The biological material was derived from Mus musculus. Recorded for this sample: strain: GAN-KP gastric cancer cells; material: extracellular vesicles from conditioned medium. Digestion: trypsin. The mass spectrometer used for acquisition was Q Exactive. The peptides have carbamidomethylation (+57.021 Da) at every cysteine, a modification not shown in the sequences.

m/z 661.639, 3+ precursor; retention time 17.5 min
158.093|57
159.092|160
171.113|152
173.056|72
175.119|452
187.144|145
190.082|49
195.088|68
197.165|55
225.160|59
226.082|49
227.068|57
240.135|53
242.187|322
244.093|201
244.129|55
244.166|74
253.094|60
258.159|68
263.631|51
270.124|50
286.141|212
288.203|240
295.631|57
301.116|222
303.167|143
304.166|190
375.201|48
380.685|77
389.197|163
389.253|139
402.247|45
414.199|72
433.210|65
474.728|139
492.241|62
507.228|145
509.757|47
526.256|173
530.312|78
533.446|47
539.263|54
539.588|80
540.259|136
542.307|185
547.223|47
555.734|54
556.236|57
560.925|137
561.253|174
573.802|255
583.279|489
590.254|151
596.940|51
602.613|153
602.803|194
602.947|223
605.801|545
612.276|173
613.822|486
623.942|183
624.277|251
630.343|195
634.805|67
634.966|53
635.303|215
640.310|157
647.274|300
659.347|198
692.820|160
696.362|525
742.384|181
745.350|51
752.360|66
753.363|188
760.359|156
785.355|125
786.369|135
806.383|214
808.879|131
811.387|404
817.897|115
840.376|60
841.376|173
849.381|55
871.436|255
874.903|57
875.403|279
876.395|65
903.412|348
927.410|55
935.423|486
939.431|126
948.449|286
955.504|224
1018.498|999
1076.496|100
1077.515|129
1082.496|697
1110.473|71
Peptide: IGDQWDKQHDLGHMM[Oxidation]R
Conf.: toss-up, 50%
Not ruled out: IGDQWDKQHDLGHM[Oxidation]MR (toss-up, 50%)
Protein match: Fibronectin (Fn1, P11276)
Location: 480-495
Organism: Mus musculus
Measured neutral mass: 1981.895 Da
Fragment assignments (top candidate): y1 +R at 175.12; y4 +HMM[Oxidation] at 590.25; y4++ at 295.63; y5 +G at 647.27; y6 +L at 760.36; y6++ at 380.69; y10++ at 634.81; y12++ +WD at 785.36; y13++ +Q at 849.38; y15++ +GD at 935.42; y15+++ at 623.94; b2 +IG at 171.11; b3 +D at 286.14; b4 +Q at 414.20; b10++ at 612.28; y1-NH3 at 158.09; y3-CH4SO at 389.20; y4-CH4SO at 526.26; y4-CH4SO++ at 263.63; y5-CH4SO at 583.28; y6-CH4SO at 696.36; y7-CH4SO at 811.39; y8-CH4SO at 948.45; y10-CH4SO++ at 602.80; y12-CH4SO++ at 753.36; y13-H2O++ at 840.38; y15-CH4SO++ at 903.41; precursor-CH4SO+++ at 640.31; imm(W) at 159.09; y15+++ isotope at 624.28